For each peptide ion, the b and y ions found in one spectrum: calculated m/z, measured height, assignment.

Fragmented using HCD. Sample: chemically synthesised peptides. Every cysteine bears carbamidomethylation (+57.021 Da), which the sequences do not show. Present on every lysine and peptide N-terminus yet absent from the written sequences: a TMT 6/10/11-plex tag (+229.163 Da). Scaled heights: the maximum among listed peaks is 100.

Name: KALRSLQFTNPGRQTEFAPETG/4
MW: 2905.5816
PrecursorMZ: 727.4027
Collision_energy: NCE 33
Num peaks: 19
177.087 22 y2
306.130 1 y3
403.182 22 y4
464.329 1 b4^2+
474.219 2 y5
501.985 2 b9^3+
540.000 3 b10^3+
628.416 2 b7^2+
643.391 2 b13^3+
701.950 1 b8^2+
752.474 2 b9^2+
762.774 33 b16^3+
809.496 7 b10^2+
811.797 49 b17^3+
835.476 100 b18^3+
867.827 2 b19^3+
910.841 31 b20^3+
1143.658 1 b16^2+
1217.192 1 b17^2+

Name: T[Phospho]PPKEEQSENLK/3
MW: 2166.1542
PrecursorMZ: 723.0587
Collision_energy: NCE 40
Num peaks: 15
376.276 74 y1
411.184 59 b1
474.272 4 y6^2+
489.360 13 y2
603.403 16 y3
674.849 18 b7^2+
732.445 10 y4
781.943 9 y9^2+
819.477 15 y5
830.470 40 y10^2+
878.996 100 y11^2+
947.536 26 y6
1076.578 8 y7
1205.621 7 y8
1659.932 5 y10

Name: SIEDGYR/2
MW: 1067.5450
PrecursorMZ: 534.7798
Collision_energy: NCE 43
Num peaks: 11
175.119 57 y1
317.202 26 b1
338.182 3 y2
395.204 100 y3
430.286 16 b2
510.231 9 y4
559.329 13 b3
639.273 3 y5
674.356 25 b4
731.377 16 b5
752.357 3 y6

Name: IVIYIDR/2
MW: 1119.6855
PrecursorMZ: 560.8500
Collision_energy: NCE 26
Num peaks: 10
175.119 100 y1
343.254 22 b1
442.323 13 b2
555.407 20 b3
566.293 4 y4
679.377 10 y5
718.470 19 b4
778.446 26 y6
831.554 17 b5
946.581 87 b6